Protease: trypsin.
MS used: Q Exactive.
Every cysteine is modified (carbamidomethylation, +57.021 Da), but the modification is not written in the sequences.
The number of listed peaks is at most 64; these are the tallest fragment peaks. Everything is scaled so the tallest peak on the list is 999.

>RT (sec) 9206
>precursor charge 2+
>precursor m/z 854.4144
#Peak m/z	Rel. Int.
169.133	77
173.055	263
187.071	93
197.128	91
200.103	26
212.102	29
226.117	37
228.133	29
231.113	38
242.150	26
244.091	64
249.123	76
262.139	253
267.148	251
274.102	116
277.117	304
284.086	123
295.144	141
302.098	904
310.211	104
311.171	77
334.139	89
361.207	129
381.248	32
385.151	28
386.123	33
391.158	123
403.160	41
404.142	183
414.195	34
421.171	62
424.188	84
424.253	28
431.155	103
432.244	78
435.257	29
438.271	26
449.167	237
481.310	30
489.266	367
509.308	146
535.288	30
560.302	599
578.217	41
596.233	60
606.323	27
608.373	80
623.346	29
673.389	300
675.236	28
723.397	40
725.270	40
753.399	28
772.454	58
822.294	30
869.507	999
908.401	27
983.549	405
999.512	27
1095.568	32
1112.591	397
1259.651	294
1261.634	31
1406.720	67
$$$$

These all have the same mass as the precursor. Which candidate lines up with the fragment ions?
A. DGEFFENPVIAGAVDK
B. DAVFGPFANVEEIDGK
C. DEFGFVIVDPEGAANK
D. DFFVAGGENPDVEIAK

The answer is A. The number of matched b and y ions is 18 for A, 2 for B, 4 for C and 0 for D.

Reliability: confident
What each peak is: 262.139 y2; 361.207 y3; 432.244 y4; 489.266 y5; 560.302 y6; 673.389 y7; 772.454 y8; 869.507 y9; 435.257 y9++; 983.549 y10; 1112.591 y11; 1259.651 y12; 1406.720 y13; 173.055 b2; 302.098 b3; 449.167 b4; 596.233 b5; 725.270 b6; 1095.568 y11-NH3; 284.086 b3-H2O; 431.155 b4-H2O; 822.294 b7-NH3; 274.102 a3; 421.171 a4; 169.133 internal PV-CO; 187.071 internal GE; 197.128 internal PV; 200.103 internal AGA; 212.102 internal NP; 228.133 internal GAV; 242.150 internal IAG; 244.091 internal EN; 249.123 internal EF-CO; 267.148 internal FF-CO; 277.117 internal EF; 295.144 internal FF; 310.211 internal PVI; 311.171 internal NPV; 334.139 internal GEF; 381.248 internal PVIA; 391.158 internal FEN; 424.188 internal EFF; 424.253 internal NPVI; 438.271 internal PVIAG; 509.308 internal PVIAGA